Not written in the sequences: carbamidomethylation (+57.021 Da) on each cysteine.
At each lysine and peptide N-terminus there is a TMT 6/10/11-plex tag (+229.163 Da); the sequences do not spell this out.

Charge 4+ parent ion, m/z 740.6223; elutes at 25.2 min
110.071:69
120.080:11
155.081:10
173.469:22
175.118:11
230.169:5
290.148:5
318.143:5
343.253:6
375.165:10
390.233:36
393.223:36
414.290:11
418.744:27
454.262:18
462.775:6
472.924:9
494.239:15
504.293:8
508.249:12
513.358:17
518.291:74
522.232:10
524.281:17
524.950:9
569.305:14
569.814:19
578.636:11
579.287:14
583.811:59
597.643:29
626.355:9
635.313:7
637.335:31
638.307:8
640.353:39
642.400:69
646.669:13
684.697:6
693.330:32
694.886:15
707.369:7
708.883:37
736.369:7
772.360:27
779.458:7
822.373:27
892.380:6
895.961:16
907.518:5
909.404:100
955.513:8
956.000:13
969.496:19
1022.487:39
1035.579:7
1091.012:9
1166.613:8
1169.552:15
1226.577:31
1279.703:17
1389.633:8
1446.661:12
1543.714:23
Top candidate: IAVEHGAQMIHPGYGFLSENADFAR
Certainty: 99%
Other contenders: -
Theoretical neutral mass: 2958.4650 Da
Matched intensity: 85%
Bonds covered: 23 of 24
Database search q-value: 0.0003
From protein: Pyruvate carboxylase (CTHT_0073000, G0SHQ5)
Precursor neutral mass: 2958.460 Da
Stretches of unproven order: F23-A24
Peak identities:
110.071:69 [imm(H)]
120.080:11 [imm(F)]
155.081:10 [PG internal]
173.469:22 [?]
175.118:11 [y1+]
230.169:5 [intact tag]
290.148:5 [y5++]
318.143:5 [PGY internal]
343.253:6 [b1+]
375.165:10 [PGYG internal]
390.233:36 [b5++]
393.223:36 [y3+]
414.290:11 [b2+]
418.744:27 [b6++]
454.262:18 [b7++]
462.775:6 [?]
472.924:9 [b11+++]
494.239:15 [?]
504.293:8 [?]
508.249:12 [y4+]
513.358:17 [b3+]
518.291:74 [b8++]
522.232:10 [PGYGF internal]
524.281:17 [b13+++]
524.950:9 [?]
569.305:14 [?]
569.814:19 [?]
578.636:11 [b14+++]
579.287:14 [y5+]
583.811:59 [b9++]
597.643:29 [b15+++]
626.355:9 [?]
635.313:7 [PGYGFL internal]
637.335:31 [?]
638.307:8 [?]
640.353:39 [b10++]
642.400:69 [b4+]
646.669:13 [b16+++]
684.697:6 [?]
693.330:32 [y6+]
694.886:15 [?]
707.369:7 [?]
708.883:37 [b11++]
736.369:7 [p-NH3++++]
772.360:27 [y14++]
779.458:7 [b5+]
822.373:27 [y7+]
892.380:6 [y8-NH3+]
895.961:16 [b15++]
907.518:5 [b7+]
909.404:100 [y8+]
955.513:8 [?]
956.000:13 [?]
969.496:19 [b16++]
1022.487:39 [y9+]
1035.579:7 [b8+]
1091.012:9 [y20++]
1166.613:8 [b9+]
1169.552:15 [y10+]
1226.577:31 [y11+]
1279.703:17 [b10+]
1389.633:8 [y12+]
1446.661:12 [y13+]
1543.714:23 [y14+]

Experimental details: The sample comes from Thermochaetoides thermophila. Recorded for this sample: strain: CGMCC 3.17990; material: mycelium; medium: CCM medium; time: 3 days growth; temperature: 30, 50 and 55 °C mixed in one TMT set; fraction: 6. Cleaved with trypsin. Measured on Q Exactive Plus (HCD).